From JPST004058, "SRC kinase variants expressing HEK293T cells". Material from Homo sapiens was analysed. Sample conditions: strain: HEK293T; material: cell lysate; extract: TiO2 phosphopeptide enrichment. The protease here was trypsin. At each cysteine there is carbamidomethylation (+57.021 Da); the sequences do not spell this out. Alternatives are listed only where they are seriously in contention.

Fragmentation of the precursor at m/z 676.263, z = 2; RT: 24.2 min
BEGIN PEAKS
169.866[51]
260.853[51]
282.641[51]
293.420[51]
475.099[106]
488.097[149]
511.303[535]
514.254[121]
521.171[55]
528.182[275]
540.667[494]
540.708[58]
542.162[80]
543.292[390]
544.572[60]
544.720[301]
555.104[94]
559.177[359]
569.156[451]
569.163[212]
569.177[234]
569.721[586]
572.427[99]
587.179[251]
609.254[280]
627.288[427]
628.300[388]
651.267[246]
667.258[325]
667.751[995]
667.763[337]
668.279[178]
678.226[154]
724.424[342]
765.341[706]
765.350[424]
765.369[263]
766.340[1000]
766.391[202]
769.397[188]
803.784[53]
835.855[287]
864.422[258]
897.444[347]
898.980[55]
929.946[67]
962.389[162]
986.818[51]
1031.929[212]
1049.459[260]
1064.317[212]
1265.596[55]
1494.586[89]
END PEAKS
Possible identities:
* EY(+79.97)DVPY(+79.97)HIR (very high)
Modifications: phosphorylation on Y2 and phosphorylation on Y6
Molecular formula: C55H80N14O22P2
Theoretical neutral mass: 1350.5047 Da
Share of listed intensity explained: 31%
Cleavages seen: 4 of 8
Protein's organism: Homo sapiens
Precursor neutral mass: 1350.511 Da
Order not shown by the fragments: E1-D3, Y6-H7, I8-R9
Interpreted peaks: 488.097 = b3, 559.177 = a4, 569.163 = b4-H2O, 587.179 = b4, 651.267 = y4-NH3, 667.258 = p-H2O²⁺, 667.751 = p-NH3²⁺, 667.763 = p-H2O²⁺ 13C, 668.279 = y4, 765.341 = y5, 864.422 = y6, 1064.317 = b7